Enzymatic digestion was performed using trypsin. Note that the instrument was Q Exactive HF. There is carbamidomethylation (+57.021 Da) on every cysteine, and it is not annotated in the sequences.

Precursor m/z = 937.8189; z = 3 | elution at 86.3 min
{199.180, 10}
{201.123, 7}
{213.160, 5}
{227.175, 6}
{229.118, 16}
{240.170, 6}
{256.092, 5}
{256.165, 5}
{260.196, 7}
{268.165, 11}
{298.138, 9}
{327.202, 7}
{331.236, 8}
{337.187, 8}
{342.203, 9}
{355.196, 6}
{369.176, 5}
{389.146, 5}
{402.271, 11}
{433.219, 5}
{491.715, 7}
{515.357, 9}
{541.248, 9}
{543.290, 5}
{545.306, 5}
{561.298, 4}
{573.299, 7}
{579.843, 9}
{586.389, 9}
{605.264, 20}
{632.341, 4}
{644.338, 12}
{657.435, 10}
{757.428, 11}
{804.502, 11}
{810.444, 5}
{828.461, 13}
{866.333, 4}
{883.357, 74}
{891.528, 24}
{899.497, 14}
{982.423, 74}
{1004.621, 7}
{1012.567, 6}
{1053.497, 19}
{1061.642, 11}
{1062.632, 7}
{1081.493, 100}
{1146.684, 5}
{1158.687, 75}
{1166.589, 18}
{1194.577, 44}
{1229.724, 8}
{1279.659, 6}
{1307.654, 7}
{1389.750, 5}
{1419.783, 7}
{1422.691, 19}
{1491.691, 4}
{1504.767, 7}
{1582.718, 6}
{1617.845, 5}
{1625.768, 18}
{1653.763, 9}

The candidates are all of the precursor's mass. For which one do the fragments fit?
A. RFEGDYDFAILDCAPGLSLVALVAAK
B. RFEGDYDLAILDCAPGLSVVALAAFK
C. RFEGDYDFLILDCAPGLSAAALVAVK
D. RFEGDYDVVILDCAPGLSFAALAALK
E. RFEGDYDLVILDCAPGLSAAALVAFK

D (RFEGDYDVVILDCAPGLSFAALAALK).

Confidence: confident
Ion assignments: 260.20 [y2] | 331.24 [y3] | 402.27 [y4] | 515.36 [y5] | 586.39 [y6] | 657.44 [y7] | 804.50 [y8] | 891.53 [y9] | 1004.62 [y10] | 1061.64 [y11] | 1158.69 [y12] | 579.84 [y12(2+)] | 1229.72 [y13] | 1389.75 [y14] | 1504.77 [y15] | 1617.85 [y16] | 433.22 [b3] | 605.26 [b5] | 883.36 [b7] | 982.42 [b8] | 491.72 [b8(2+)] | 1081.49 [b9] | 541.25 [b9(2+)] | 1194.58 [b10] | 1307.65 [b11] | 1422.69 [b12] | 1582.72 [b13] | 1653.76 [b14] | 866.33 [b7-NH3] | 1053.50 [a9] | 1166.59 [a10] | 1279.66 [a11] | 1625.77 [a14] | 199.18 [int. IL-CO] | 201.12 [int. LS] | 213.16 [int. VI] | 227.18 [int. IL] | 229.12 [int. LD] | 256.17 [int. AAL] | 268.17 [int. PGL] | 327.20 [int. AALA] | 342.20 [int. ILD] | 355.20 [int. PGLS] | 389.15 [int. LDC] | 573.30 [int. PGLSFA]